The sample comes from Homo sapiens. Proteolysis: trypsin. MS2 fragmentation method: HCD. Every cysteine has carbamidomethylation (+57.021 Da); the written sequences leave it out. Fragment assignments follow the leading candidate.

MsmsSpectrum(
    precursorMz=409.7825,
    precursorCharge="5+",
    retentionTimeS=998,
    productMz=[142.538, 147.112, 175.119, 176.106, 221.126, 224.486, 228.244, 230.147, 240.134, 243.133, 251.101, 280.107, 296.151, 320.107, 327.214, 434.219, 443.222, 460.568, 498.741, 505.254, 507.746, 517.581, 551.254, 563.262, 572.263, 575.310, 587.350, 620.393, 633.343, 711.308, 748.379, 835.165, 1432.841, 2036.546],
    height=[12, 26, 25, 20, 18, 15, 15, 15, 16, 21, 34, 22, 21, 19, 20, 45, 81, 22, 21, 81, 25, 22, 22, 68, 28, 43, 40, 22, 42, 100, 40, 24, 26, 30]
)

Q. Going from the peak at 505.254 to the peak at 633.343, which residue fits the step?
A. Spacing 128.089 -> lysine (K), residue mass 128.095.

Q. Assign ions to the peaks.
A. 175.119 -> y1; 434.219 -> y3; 505.254 -> y4; 633.343 -> y5; 748.379 -> y6; 443.222 -> y7(2+); 507.746 -> y8(2+); 572.263 -> y9(2+); 711.308 -> y11(2+); 498.741 -> y8-18(2+); 563.262 -> y9-18(2+)

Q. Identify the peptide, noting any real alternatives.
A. SCFTKDYEEHDKACVR
Reliability: 99%

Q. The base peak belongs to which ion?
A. mz=711.308; ion=y11(2+); description=the last 11 residues (DYEEHDKACVR), charge 2+

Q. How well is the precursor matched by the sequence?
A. m/z (calc) = 409.7828; error = -0.9 ppm.

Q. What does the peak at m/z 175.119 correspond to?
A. The annotation at m/z 175.119 is y1, which stands for the last residue (R), charge 1+.